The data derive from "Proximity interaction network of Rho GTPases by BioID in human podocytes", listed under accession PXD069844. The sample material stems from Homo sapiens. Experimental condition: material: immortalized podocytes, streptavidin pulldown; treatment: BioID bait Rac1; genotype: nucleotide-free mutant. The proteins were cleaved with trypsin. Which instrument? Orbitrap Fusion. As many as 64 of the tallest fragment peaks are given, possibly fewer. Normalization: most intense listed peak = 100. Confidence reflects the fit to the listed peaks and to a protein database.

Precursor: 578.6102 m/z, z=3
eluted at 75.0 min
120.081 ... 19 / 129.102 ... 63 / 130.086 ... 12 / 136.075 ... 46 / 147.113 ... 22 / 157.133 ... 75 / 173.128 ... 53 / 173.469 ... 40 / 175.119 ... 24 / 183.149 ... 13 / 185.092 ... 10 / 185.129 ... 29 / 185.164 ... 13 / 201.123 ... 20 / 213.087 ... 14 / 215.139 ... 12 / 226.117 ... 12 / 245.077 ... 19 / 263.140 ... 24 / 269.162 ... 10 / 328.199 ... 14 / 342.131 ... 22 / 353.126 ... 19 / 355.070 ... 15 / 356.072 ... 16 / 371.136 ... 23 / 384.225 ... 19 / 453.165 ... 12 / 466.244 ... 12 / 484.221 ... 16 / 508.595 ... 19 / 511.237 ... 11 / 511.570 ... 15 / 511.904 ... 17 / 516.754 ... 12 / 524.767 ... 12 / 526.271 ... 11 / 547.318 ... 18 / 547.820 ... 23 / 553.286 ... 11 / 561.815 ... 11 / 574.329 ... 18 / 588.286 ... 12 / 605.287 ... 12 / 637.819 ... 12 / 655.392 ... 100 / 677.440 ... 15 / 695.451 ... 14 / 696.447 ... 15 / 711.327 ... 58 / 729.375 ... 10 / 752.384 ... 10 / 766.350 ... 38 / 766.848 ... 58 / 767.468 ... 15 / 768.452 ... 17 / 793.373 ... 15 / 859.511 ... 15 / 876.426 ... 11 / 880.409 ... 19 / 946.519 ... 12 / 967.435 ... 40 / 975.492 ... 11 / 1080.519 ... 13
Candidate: AIQPDELSSC(cm)GWNKK
Certainty: 0.99
Molecular formula: C74H116N20O26S
Calculated monoisotopic mass: 1732.8090 Da
Precursor mass error: -0.2 ppm
Intensity explained: 35%
Bonds covered: 8 of 14
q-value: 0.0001
Taxon: Homo sapiens
Precursor neutral mass: 1732.809 Da
Fragment assignments:
- 129.102: y1-H2O
- 130.086: y1-NH3
- 147.113: y1
- 157.133: a2
- 185.129: b2
- 342.131: int. PDE
- 484.221: y8++
- 605.287: y10++
- 711.327: y12++
- 766.350: y13-H2O++
- 766.848: y13-NH3++
- 793.373: y6
- 880.409: y7
- 967.435: y8
- 1080.519: y9